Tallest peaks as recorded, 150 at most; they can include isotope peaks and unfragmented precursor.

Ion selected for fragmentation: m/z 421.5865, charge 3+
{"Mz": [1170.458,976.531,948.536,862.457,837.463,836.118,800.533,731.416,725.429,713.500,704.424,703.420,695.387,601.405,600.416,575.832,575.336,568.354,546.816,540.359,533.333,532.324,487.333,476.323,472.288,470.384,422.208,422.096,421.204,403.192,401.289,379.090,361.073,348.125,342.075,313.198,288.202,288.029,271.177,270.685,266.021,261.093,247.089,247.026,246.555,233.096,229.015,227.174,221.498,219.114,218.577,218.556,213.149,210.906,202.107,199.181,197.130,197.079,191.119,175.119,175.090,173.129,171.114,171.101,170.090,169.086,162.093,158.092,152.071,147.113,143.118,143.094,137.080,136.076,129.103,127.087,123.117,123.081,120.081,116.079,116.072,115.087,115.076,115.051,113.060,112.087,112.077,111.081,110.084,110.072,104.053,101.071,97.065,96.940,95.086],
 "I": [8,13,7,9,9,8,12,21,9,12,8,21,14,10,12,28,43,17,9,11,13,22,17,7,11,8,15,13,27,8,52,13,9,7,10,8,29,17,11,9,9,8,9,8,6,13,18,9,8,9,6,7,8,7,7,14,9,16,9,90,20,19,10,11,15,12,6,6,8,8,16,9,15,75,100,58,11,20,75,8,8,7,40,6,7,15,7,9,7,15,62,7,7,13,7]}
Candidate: LGVRAAYMLIR [0.99]
Chemical formula: C57H99N17O13S | Mass error: +3.8 ppm | Bond coverage: 8 of 10 | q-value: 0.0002 | From protein: Alginate export domain-containing protein (NITMOv2_4425, A0A0K2GIM6) | Residues: 195-205
Matched peaks: 104.053 is immonium M | 112.087 is immonium R-NH3 | 136.076 is immonium Y | 137.080 is immonium Y isotope | 143.118 is a2+ | 158.092 is y1-NH3+ | 171.114 is b2+ | 175.119 is y1+ | 271.177 is y2-NH3+ | 288.202 is y2+ | 313.198 is internal GVR | 401.289 is y3+ | 532.324 is y4+ | 540.359 is a6+ | 546.816 is y9++ | 568.354 is b6+ | 575.336 is y10++ | 575.832 is y10++ isotope | 695.387 is y5+ | 703.420 is a7+ | 704.424 is a7+ isotope | 731.416 is b7+ | 837.463 is y7+ | 862.457 is b8+ | 976.531 is y8-NH3+

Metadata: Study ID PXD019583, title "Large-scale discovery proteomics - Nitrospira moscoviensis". This one is from Nitrospira moscoviensis. Conditions of this sample: strain: M-1; genome: NZ_CP011801.1; material: cells; medium: NOB mineral salts medium with nitrite; setting: membrane bioreactor, steady state; extract: membrane protein fraction (DDM solubilised). Enzyme: trypsin. Mass spectrometer used: Q Exactive.